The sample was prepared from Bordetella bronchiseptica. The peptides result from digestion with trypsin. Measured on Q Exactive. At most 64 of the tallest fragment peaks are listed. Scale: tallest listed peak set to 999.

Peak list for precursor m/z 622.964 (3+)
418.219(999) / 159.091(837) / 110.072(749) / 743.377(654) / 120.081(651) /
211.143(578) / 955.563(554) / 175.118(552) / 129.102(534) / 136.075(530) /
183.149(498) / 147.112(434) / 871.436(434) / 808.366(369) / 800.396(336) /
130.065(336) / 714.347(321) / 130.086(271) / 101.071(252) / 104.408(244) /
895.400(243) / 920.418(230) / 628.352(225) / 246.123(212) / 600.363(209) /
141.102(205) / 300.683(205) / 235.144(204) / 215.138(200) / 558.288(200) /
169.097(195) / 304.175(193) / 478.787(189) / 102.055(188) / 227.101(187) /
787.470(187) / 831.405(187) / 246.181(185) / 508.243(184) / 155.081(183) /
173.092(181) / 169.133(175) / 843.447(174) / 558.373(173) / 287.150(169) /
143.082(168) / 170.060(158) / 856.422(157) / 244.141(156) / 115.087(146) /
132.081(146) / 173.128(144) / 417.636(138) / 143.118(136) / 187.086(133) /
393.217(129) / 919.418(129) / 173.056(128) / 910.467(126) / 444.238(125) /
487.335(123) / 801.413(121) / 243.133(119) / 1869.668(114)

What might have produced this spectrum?
FRNPIDGATSWNDM(ox)VK
P(correct): 0.99

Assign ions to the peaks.
120.081  immonium F
129.102  y1-H2O
130.086  y1-NH3
147.112  y1
159.091  immonium W
246.181  y2
287.150  b2-NH3
304.175  b2
393.217  y3
418.219  b3
508.243  y4
558.288  y5-CH4SO
600.363  a5
628.352  b5
743.377  b6
800.396  b7
808.366  y6
843.447  a8
871.436  b8
895.400  y7

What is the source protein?
Glutamate--tRNA ligase (gltX, Q7WFA9), residues 165 to 180.